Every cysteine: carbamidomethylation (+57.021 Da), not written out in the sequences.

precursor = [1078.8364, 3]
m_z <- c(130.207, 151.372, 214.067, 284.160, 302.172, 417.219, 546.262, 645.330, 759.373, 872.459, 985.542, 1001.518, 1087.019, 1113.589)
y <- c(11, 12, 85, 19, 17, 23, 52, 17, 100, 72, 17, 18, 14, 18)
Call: TSLVASQDCTPLGSNMSDQEQLLNVENQR [0.90]
Modified residues: only the fixed ones
Formula: C130H216N40O52S2
Calculated monoisotopic mass: 3233.4929 Da
Share of listed intensity explained: 70%
Source protein: Supervillin (Svil, Q8K4L3)
Protein positions: 170-198
Residues whose order the peaks leave open: T1-L3, V4-E20, N27-R29
Assigned peaks:
284.160  b3-H2O
302.172  b3
417.219  y3
546.262  y4
645.330  y5
759.373  y6
872.459  y7
985.542  y8
1113.589  y9

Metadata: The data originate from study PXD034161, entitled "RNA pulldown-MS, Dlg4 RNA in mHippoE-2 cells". In terms of species, the sample is from Mus musculus. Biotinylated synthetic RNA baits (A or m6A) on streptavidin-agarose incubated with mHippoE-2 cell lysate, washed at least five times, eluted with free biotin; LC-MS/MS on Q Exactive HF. The sample: strain: mHippoE-2; material: hippocampal cell line lysate; extract: RNA pulldown, streptavidin-agarose, biotin elution. The sample was digested using trypsin. Source instrument: Q Exactive HF.